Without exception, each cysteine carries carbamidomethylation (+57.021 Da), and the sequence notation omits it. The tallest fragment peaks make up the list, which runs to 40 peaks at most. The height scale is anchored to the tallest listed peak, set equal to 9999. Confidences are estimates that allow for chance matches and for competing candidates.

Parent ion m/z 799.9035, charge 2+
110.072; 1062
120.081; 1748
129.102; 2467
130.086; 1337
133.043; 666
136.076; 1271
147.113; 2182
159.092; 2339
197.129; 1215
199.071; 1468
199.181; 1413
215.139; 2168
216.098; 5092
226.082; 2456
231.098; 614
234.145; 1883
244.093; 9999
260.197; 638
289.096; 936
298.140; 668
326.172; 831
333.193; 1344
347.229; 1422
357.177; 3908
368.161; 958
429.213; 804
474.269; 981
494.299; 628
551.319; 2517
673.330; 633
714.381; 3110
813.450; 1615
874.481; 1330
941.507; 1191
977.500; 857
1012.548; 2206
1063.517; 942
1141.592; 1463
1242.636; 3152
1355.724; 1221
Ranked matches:
  NEITEAQVYGFLSK - strong
PTMs: none
Calculated monoisotopic mass: 1597.7988 Da
Share of listed intensity explained: 77%
Bonds covered: 12 of 13
From protein: Integral membrane protein (COPRO5265_1100, B5Y9G4)
Location: 14-27
Species: Coprothermobacter proteolyticus
Annotation: y1 = 147.113, y2 = 234.145, y3 = 347.229, y4 = 494.299, y5 = 551.319, y6 = 714.381, y7 = 813.450, y8 = 941.507, y9 = 1012.548, y10 = 1141.592, y11 = 1242.636, y12 = 1355.724, b2 = 244.093, b3 = 357.177, y1-H2O = 129.102, y1-NH3 = 130.086, b2-H2O = 226.082, a2 = 216.098, internal IT-H2O = 197.129, internal IT = 215.139, internal TE = 231.098, internal YGF = 368.161, imm. F = 120.081, imm. Y = 136.076

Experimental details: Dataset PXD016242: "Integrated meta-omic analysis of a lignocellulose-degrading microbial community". Sample conditions: organism: SEM1b microbial consortium (Ruminiclostridium thermocellum, Coprothermobacter proteolyticus, Methanothermobacter thermautotrophicus and others); material: cells from culture; medium: spruce cellulose medium; time: 13 h. The digesting enzyme was trypsin. MS2 spectra: HCD, acquired on Q Exactive.